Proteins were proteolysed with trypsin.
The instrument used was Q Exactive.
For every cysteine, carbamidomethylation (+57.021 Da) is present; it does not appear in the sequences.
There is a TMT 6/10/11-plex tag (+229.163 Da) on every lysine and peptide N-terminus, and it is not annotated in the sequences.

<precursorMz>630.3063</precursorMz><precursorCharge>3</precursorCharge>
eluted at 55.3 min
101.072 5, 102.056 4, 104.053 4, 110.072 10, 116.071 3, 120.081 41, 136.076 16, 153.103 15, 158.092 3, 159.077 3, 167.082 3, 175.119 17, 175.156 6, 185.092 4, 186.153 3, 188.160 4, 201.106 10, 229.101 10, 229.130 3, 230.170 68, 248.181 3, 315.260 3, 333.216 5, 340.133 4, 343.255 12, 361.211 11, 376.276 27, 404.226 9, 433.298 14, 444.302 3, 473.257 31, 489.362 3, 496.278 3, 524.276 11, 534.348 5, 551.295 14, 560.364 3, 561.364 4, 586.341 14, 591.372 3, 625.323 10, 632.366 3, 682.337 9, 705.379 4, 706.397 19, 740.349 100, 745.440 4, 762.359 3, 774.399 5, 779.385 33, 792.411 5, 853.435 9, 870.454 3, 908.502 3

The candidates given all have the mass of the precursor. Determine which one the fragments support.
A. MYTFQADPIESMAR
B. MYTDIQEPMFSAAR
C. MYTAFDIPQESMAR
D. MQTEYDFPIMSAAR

Answer B: MYTDIQEPMFSAAR. Matched b and y ions per candidate: 4 for A, 10 for B, 4 for C and 3 for D.

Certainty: near certain
Explained peaks: {"y1": 175.12, "y4": 404.23, "y5": 551.30, "y6": 682.34, "y7": 779.39, "b1": 361.21, "b2": 524.28, "b3": 625.32, "b4": 740.35, "b5": 853.44, "y1-NH3": 158.09, "y2-NH3": 229.13, "y7-NH3": 762.36, "a1": 333.22, "a2": 496.28, "SA internal": 159.08, "PM-CO internal": 201.11, "PM internal": 229.10, "immonium Q": 101.07, "immonium E": 102.06, "immonium M": 104.05, "immonium F": 120.08, "immonium Y": 136.08, "cleaved tag": 230.17}
Probable co-eluting peptide: LTFDTTFSPNTGK [z=3] - y1 376.28, y2 433.30, b2 444.30, y3 534.35, b3 591.37, b4 706.40, y5 745.44